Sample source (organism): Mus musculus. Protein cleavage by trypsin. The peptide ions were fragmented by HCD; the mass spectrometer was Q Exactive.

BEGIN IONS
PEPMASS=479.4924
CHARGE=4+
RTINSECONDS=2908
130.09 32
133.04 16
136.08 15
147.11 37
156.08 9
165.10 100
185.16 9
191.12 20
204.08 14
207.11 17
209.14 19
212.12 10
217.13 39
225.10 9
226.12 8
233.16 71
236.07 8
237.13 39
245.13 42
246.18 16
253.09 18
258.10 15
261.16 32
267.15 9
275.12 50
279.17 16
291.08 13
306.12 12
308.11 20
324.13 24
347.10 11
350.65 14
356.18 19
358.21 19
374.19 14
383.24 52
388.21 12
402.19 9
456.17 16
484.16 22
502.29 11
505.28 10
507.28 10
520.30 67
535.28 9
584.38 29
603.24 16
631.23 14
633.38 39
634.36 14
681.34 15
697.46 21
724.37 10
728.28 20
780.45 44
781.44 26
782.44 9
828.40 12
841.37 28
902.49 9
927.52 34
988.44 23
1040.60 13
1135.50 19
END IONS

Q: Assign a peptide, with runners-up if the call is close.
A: FC[+57.0215]ADHPFLFFIHHVK
Chance of being right: 0.99

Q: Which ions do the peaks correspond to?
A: 147.11 (y1+ +K), 246.18 (y2+ +V), 383.24 (y3+ +H), 520.30 (y4+ +H), 633.38 (y5+ +I), 780.45 (y6+ +F), 927.52 (y7+ +F), 1040.60 (y8+ +L), 308.11 (b2+ +FC[+57.0215]), 631.23 (b5+ +ADH), 728.28 (b6+ +P), 988.44 (b8+ +FL), 1135.50 (b9+ +F), 130.09 (y1-NH3+), 502.29 (y4-H2O+), 603.24 (a5+), 324.13 (int(ADH)), 347.10 (int(C[+57.0215]AD)), 358.21 (int(PFL)), 374.19 (int(HHV)), 388.21 (int(IHH)), 484.16 (int(C[+57.0215]ADH)), 505.28 (int(PFLF)), 535.28 (int(FIHH)), 133.04 (Imm-C(cam))

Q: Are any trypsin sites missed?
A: Missed cleavages: none.

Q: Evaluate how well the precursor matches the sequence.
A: The m/z should be 479.4923 in theory, so the error is +0.3 ppm.

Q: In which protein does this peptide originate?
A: Serpin B6 (Serpinb6, Q60854), residues 351 to 365 (other genes whose proteins hold it: 1).